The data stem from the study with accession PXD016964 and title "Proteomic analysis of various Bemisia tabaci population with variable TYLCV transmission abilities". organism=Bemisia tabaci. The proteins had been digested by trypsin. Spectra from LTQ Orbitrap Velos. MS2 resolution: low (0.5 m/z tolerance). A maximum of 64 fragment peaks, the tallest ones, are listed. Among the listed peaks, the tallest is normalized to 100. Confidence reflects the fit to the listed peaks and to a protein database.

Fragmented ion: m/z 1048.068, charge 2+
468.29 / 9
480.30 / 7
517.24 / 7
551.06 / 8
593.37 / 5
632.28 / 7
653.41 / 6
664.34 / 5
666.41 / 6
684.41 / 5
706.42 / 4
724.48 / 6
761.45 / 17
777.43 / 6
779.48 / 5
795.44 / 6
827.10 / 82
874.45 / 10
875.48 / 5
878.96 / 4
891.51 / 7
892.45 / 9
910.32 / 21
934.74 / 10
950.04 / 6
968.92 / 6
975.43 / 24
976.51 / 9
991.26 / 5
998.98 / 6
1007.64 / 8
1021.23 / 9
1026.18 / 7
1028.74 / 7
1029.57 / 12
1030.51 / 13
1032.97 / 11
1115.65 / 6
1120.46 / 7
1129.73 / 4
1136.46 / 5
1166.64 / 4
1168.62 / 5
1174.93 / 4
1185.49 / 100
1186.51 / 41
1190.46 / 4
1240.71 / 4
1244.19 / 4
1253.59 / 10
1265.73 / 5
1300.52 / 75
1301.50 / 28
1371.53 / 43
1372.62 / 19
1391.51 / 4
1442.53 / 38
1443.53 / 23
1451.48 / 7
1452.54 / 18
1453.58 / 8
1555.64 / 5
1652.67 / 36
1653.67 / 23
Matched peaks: 517.24 = y4 | 593.37 = y10(2+) | 632.28 = y5 | 653.41 = b6 | 706.42 = b7-18 | 761.45 = y6 | 777.43 = b8-18 | 795.44 = b8 | 827.10 = y15(2+) | 874.45 = y7 | 875.48 = y7 isotope | 891.51 = y16(2+) | 892.45 = b9-18 | 910.32 = b9 | 934.74 = y17(2+) | 975.43 = y8 | 976.51 = y8 isotope | 1120.46 = b11 | 1168.62 = y10-17 | 1185.49 = y10 | 1186.51 = y10 isotope | 1300.52 = y11 | 1301.50 = y11 isotope | 1371.53 = y12 | 1372.62 = y12 isotope | 1442.53 = y13 | 1443.53 = y13 isotope | 1555.64 = y14 | 1652.67 = y15 | 1653.67 = y15 isotope
First choice: LLSEPIAADPITLEDQLTR (confident)
Modified residues: none | Elemental formula: C92H155N23O32 | Share of listed intensity explained: 75% | Bonds covered: 13 of 18 | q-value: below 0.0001